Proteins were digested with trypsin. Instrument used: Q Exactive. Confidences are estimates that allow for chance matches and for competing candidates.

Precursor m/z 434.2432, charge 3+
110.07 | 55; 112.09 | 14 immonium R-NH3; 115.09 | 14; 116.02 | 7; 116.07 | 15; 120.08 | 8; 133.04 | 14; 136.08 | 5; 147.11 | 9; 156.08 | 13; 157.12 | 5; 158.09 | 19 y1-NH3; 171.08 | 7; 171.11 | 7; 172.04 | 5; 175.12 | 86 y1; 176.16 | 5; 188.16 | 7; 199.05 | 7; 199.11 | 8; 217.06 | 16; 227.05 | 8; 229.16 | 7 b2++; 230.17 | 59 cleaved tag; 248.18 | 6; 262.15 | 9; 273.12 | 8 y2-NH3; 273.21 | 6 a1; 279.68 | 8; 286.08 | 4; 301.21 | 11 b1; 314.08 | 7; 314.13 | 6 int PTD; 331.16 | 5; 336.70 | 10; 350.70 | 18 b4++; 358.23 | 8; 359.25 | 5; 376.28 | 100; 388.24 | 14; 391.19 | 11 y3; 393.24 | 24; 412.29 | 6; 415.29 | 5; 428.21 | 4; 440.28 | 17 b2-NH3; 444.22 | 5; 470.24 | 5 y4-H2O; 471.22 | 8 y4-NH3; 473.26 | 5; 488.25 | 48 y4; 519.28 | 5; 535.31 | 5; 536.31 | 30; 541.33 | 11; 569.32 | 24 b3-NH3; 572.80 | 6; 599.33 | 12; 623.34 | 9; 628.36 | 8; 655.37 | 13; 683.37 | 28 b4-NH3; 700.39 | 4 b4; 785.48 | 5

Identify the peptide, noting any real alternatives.
(tmt)-ARENIPTDR
Estimated confidence: 99%

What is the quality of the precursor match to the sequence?
Calculation gives m/z 434.2439, hence an error of -1.6 ppm.

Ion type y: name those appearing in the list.
y1, y3 and y4.